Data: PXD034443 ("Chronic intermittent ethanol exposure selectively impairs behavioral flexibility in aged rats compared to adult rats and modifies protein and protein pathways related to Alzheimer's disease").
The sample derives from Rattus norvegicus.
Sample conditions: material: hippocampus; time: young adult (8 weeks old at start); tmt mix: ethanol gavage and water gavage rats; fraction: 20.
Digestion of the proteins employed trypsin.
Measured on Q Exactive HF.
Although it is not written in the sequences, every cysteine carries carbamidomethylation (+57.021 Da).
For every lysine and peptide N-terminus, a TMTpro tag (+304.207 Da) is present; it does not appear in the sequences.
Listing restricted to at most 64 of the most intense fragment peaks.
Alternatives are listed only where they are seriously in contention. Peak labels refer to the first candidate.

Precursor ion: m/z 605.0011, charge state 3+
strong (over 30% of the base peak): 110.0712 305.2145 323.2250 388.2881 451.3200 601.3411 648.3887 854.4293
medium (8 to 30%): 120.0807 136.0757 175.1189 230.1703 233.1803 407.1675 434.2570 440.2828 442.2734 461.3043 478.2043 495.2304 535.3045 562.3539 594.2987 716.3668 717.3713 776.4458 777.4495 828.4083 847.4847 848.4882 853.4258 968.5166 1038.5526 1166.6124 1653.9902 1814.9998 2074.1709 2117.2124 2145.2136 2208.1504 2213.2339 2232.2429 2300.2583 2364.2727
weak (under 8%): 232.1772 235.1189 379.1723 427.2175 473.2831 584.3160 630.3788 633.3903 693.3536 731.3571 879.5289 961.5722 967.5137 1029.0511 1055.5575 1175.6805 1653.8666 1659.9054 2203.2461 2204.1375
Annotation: 175.1189 -> y(1) +R; 473.2831 -> y(4) +GQL; 601.3411 -> y(5) +Q; 716.3668 -> y(6) +D; 853.4258 -> y(7) +H; 427.2175 -> y(7)++; 434.2570 -> b(1) +E; 535.3045 -> b(2) +T; 648.3887 -> b(3) +L; 776.4458 -> b(4) +Q; 847.4847 -> b(5) +A; 584.3160 -> y(5)-NH3; 630.3788 -> b(3)-H2O; 110.0712 -> imm H; 305.2145 -> tag ion
Sequence: ETLQALHDQGQLR
Estimated confidence: 0.99
Mods: only the fixed ones
Elemental formula: C71[13C]7H130N22[15N]2O25
Monoisotopic mass: 1811.9815 Da
Share of listed intensity explained: 35%
Backbone bonds with an ion: 10 of 12
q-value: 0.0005
Protein: Carnosine synthase 1 (Carns1, A0ABK0L9C0)
Species: Rattus norvegicus
Precursor neutral mass: 1811.981 Da
Order taken from the database: G10-L12